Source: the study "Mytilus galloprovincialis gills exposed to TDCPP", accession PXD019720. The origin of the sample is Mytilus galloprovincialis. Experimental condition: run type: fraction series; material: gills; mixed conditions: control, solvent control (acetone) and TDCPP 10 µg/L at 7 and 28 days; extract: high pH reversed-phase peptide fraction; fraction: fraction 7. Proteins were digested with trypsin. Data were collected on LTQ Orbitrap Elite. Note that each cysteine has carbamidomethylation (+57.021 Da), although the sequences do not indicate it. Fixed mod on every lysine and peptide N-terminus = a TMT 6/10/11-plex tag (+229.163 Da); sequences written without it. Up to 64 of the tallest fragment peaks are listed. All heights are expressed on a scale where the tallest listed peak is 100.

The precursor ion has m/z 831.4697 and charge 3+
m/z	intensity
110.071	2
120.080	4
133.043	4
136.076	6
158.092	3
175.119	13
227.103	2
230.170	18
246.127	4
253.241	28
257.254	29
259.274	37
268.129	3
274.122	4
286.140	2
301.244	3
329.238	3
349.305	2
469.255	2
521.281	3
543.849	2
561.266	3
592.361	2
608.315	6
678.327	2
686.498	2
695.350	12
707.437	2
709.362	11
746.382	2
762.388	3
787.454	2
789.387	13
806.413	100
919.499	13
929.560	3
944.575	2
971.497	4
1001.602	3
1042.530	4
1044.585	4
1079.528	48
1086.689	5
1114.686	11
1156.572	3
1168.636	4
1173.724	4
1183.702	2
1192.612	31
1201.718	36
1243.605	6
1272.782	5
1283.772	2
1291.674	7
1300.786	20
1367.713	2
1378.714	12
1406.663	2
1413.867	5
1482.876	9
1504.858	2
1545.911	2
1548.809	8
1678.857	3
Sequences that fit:
* VKEEGLSVICIPTSFQAR | 99%
Theoretical neutral mass: 2491.3874 Da; Matched intensity: 70%; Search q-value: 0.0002; Species: Mytilus galloprovincialis; Measured neutral mass: 2491.387 Da
Fragment matches: 120.080 immonium F; 133.043 immonium C(cam); 158.092 y1-NH3; 175.119 y1; 230.170 tag ion; 246.127 int IC-CO; 268.129 int PTS-H2O; 274.122 int IC; 286.140 int PTS; 301.244 a1; 329.238 b1; 521.281 y4; 561.266 int PTSFQ; 592.361 b7-H2O²⁺; 608.315 y5; 686.498 b2; 707.437 b9²⁺; 709.362 y6; 787.454 b10²⁺; 789.387 y7-NH3; 806.413 y7; 919.499 y8; 944.575 b4; 1001.602 b5; 1079.528 y9; 1086.689 a6; 1114.686 b6; 1173.724 a7; 1183.702 b7-H2O; 1192.612 y10; 1201.718 b7; 1272.782 a8; 1291.674 y11; 1300.786 b8; 1378.714 y12; 1413.867 b9; 1548.809 y14